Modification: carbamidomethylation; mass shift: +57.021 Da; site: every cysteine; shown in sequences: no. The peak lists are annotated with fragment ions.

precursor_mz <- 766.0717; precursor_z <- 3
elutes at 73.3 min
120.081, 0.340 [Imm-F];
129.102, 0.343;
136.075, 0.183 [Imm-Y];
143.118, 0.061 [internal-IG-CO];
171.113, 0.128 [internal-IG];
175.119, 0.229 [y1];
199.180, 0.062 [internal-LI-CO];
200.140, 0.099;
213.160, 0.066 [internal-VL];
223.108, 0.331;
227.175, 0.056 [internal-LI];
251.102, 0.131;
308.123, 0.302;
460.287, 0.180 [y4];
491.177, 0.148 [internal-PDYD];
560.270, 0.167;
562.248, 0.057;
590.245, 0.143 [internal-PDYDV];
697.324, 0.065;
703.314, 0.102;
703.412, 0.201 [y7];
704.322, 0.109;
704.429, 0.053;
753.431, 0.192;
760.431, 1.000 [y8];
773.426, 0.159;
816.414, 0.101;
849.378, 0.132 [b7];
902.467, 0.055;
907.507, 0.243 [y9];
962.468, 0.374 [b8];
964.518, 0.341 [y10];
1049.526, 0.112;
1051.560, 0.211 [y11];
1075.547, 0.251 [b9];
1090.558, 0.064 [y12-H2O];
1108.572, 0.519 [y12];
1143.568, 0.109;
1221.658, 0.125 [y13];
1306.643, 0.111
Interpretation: MKPDYDVLIIGSGFGGSVTALR
Certainty: 0.99
Not ruled out: none in contention
Modifications: none; Formula: C103H166N26O31S; Monoisotopic mass: 2295.1933 Da; Bonds covered: 11 of 21; Protein: Cholesterol oxidase (choD, P9WMV9); Position in protein: 1-22; Precursor neutral mass: 2295.193 Da

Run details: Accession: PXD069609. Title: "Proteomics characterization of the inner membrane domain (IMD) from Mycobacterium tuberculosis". Species: Mycobacterium tuberculosis TBR27. Membrane domains of Mycobacterium tuberculosis were separated by sucrose density gradient into the inner membrane domain (IMD) and the conventional plasma membrane-cell wall fraction (PM-CW). Proteomes were compared in biological triplicates. A separate IP experiment used PyrD-HA to purify IMD vesicles, with wild-type as negative control. Experimental condition: material: inner membrane domain fraction; medium: Middlebrook 7H9 with OADC. Cleavage enzyme: trypsin. Instrument used: Q Exactive.